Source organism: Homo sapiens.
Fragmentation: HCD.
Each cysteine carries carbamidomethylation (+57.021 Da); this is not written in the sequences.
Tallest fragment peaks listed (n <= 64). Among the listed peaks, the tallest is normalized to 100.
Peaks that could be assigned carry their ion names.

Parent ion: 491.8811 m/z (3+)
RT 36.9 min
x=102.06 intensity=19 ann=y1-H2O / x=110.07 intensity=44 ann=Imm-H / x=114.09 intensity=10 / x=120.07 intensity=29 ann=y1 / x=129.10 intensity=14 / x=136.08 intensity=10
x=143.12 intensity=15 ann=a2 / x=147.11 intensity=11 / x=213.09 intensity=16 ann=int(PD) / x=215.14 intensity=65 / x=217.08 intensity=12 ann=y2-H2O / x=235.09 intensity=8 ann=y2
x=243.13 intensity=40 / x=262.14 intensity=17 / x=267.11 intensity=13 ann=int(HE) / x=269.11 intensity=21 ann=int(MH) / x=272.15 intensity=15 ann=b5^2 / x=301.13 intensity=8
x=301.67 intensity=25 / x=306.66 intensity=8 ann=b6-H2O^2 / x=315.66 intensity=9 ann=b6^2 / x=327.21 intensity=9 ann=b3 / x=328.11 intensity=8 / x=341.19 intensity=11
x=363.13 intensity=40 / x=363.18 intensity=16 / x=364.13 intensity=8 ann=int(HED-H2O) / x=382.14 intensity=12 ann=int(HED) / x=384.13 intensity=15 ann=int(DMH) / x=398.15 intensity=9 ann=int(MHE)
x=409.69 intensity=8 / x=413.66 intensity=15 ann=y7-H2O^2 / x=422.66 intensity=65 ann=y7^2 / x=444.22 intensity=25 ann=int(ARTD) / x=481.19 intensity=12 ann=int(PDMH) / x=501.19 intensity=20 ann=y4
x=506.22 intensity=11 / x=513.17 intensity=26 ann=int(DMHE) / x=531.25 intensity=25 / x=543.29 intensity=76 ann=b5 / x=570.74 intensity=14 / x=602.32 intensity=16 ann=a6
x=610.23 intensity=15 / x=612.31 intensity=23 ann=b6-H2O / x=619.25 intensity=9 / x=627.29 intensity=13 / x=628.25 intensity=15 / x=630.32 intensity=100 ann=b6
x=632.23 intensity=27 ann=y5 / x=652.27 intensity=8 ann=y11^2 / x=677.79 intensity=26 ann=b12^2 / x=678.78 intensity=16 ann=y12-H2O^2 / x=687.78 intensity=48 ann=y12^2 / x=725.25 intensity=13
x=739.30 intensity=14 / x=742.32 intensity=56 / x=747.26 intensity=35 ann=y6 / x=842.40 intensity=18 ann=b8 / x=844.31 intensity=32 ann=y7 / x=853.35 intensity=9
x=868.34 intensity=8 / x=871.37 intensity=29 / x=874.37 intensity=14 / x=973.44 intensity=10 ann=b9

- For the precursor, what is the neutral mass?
  Neutral mass: 1472.621 Da; formula: (m/z − 1.00728) × 3.

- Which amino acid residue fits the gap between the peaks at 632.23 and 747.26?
  The gap equals 115.03 and corresponds to aspartate (D), which has a residue mass of 115.03.

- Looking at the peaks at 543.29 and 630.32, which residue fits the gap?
  Difference 87.03, in line with serine (S) (residue mass 87.03).

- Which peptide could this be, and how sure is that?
  VARTDSPDMHEDT
How sure: high
Alternative assignments: n/a